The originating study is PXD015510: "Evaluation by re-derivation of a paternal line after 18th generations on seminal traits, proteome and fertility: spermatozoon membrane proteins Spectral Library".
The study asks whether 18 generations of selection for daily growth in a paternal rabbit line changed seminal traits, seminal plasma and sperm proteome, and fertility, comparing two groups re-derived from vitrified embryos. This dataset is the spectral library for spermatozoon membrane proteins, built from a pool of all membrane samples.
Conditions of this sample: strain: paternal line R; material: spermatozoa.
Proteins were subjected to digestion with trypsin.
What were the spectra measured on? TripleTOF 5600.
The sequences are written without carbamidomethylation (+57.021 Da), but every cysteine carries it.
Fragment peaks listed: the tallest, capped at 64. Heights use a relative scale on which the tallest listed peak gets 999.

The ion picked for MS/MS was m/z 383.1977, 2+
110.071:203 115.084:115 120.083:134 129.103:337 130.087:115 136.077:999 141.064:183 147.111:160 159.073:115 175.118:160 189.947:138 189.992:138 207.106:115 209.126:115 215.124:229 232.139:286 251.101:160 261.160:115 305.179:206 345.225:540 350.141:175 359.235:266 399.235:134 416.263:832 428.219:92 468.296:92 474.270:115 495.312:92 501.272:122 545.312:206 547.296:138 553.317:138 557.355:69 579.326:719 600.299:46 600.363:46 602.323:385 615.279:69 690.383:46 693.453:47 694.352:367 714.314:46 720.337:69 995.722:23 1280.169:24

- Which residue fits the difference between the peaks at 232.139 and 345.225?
  The interval measures 113.086 and matches leucine or isoleucine (L/I), residue mass 113.084.

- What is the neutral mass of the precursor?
  Using (m/z − 1.00728) × 2, the mass is 764.381 Da.

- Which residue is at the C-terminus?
  R, arginine.

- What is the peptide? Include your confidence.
  ADYAIGR 99%

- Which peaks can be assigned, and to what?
  136.08 = immonium Y, 175.12 = y1, 232.14 = y2, 345.23 = y3, 350.14 = b3, 399.24 = y4-NH3, 416.26 = y4, 579.33 = y5, 694.35 = y6

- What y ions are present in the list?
  y1, y2, y3, y4, y5 and y6.

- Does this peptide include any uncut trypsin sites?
  Missed sites: 0.

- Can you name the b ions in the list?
  b3.